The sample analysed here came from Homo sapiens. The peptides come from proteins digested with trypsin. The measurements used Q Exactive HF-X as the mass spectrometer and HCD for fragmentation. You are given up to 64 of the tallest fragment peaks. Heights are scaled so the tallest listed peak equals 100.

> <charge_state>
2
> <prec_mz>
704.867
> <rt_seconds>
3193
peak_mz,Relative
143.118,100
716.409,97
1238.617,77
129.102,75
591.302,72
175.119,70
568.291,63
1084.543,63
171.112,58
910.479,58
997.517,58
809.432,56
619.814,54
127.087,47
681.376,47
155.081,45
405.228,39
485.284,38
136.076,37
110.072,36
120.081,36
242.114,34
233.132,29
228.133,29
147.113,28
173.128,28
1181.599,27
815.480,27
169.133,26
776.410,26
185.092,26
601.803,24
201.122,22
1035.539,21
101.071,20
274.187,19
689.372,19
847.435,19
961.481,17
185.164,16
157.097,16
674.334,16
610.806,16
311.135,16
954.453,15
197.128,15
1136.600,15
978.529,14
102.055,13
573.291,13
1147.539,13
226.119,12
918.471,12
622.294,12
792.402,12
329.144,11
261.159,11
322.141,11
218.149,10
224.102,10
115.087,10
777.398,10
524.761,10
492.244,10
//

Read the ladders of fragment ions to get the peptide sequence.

Given a precursor m/z of 704.867 and a charge of 2+, the neutral mass equals 1407.719 Da.

Series: y; read from: C-terminus; start: water plus a proton (19.018):
y1 175.119: +156.101 = R
y2 274.187: +99.068 = V
y3 405.228: +131.041 = M
y4 568.291: +163.063 = Y
y5 681.376: +113.085 = L/I
y6 809.432: +128.056 = Q
y7 910.479: +101.047 = T
y8 997.517: +87.038 = S
y9 1084.543: +87.026 = S
y10 1181.599: +97.056 = P
y11 1238.617: +57.018 = G
Last y ion to MH+: 170.11 = maybe A + V, or G + L/I; order not shown

The b series goes from the N-terminus, and its starting value is a proton (1.007):
b2 171.112: +170.105 = maybe A + V, or G + L/I; order not shown
b3 228.133: +57.021 = G

These steps get as far as <170.105>GPSSTQLYMVR, leaving the gaps open. Leu and Ile weigh the same, so both are written L.

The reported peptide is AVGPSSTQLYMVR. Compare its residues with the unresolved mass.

170.105 = AV (calculated 170.106)
Its calculated mass is 1407.718 Da, and the precursor gives 1407.719.

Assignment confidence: confident
Ions assigned: 143.118 a2 | 1238.617 y11 | 129.102 int(VG-CO) | 591.302 y10 2+ | 175.119 y1 | 568.291 y4 | 1084.543 y9 | 171.112 b2 | 910.479 y7 | 997.517 y8 | 809.432 y6 | 619.814 y11 2+ | 127.087 int(GP-CO) | 681.376 y5 | 155.081 int(GP) | 405.228 y3 | 136.076 imm Y | 242.114 int(GPS) | 228.133 b3 | 1181.599 y10 | 185.092 int(PS) | 101.071 imm Q | 274.187 y2 | 157.097 int(VG) | 610.806 y11-H2O 2+ | 792.402 y6-NH3 | 329.144 int(GPSS) | 224.102 int(GPS-H2O)